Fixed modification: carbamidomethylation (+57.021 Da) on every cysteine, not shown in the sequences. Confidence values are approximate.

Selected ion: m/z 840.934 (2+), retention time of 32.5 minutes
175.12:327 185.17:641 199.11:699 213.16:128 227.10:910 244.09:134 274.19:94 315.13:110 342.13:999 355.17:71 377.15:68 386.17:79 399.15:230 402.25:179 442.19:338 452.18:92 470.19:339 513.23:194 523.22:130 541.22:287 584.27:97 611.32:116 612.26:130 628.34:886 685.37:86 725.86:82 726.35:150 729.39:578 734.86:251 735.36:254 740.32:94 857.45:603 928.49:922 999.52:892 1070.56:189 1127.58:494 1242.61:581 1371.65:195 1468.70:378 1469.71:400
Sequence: VIPEDGAAAQTPEQVR (confidence 0.99)
Modified residues: none
Theoretical neutral mass: 1679.8479 Da
Share of listed intensity explained: 88%
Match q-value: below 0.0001
Measured neutral mass: 1679.853 Da
Residues the ladder does not order: V1-I2, P12-E13
Peak annotations: 175.12 (y1), 185.17 (a2), 199.11 (internal TP), 213.16 (b2), 227.10 (internal PE), 244.09 (internal DGA), 274.19 (y2), 315.13 (internal DGAA), 342.13 (internal PED), 399.15 (internal PEDG), 402.25 (y3), 470.19 (internal PEDGA), 541.22 (internal PEDGAA), 611.32 (y5-NH3), 628.34 (y5), 729.39 (y6), 734.86 (y14 2+), 735.36 (y14 2+ isotope), 857.45 (y7), 928.49 (y8), 999.52 (y9), 1070.56 (y10), 1127.58 (y11), 1242.61 (y12), 1371.65 (y13), 1468.70 (y14), 1469.71 (y14 isotope)

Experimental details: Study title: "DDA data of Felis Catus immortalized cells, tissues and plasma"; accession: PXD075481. The origin of the sample is Felis catus. Sample details: material: brain tissue; health: healthy. Proteins were digested with trypsin. Fragmentation: HCD; instrument: Q Exactive HF.